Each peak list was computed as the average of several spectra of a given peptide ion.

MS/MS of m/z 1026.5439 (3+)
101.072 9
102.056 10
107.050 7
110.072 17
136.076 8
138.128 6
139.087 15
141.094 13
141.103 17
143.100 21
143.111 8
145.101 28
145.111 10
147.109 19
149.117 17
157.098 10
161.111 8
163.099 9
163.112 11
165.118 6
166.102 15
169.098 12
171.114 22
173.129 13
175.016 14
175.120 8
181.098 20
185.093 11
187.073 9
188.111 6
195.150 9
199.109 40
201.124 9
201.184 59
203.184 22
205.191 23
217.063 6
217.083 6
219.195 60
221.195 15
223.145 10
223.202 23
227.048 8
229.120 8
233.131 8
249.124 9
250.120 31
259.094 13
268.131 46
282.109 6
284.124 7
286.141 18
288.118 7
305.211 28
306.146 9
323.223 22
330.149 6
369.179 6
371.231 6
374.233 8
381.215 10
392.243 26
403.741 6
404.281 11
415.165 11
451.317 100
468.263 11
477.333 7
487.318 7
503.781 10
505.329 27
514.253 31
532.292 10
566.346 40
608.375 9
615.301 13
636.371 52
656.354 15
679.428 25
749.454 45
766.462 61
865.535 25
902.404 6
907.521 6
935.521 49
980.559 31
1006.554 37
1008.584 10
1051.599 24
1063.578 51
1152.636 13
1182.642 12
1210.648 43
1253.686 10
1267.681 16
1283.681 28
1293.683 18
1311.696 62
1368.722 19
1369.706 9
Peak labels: 102.056 (E immonium); 171.114 (internal LG); 173.129 (internal SI-CO); 181.098 (internal TP-H2O); 187.073 (internal GE); 199.109 (internal TP); 201.124 (internal SI); 217.083 (internal DT); 229.120 (internal ID); 249.124 (internal FT); 268.131 (internal PTS-H2O); 286.141 (internal PTS); 288.118 (internal TAD); 305.211 (intact tag); 306.146 (internal GFT); 392.243 (b1); 451.317 (y1); 477.333 (a2); 487.318 (b2-H2O); 505.329 (b2); 514.253 (internal PTSID); 566.346 (y2); 608.375 (a3); 615.301 (internal PTSIDT); 636.371 (b3); 679.428 (y3); 749.454 (b4); 766.462 (y4); 865.535 (y5); 907.521 (a6); 935.521 (b6); 980.559 (y6); 1006.554 (b7); 1051.599 (y7); 1063.578 (b8); 1152.636 (y8); 1182.642 (a9); 1210.648 (b9); 1253.686 (y9); 1293.683 (b10-H2O); 1311.696 (b10); 1368.722 (y10); 1369.706 (y10 M+1)
Putative peptide: [iTRAQ8plex]-SLMLGEAGFTPTSIDTTADVSLDK[iTRAQ8plex], 99%
Calculated monoisotopic mass: 3076.6100 Da
Matched intensity: 58%
Protein: Peroxiredoxin OsmC (osmC, P0C0L2)
Location: 65-88

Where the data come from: Derived from Escherichia coli. The technique used to fragment the peptides was HCD.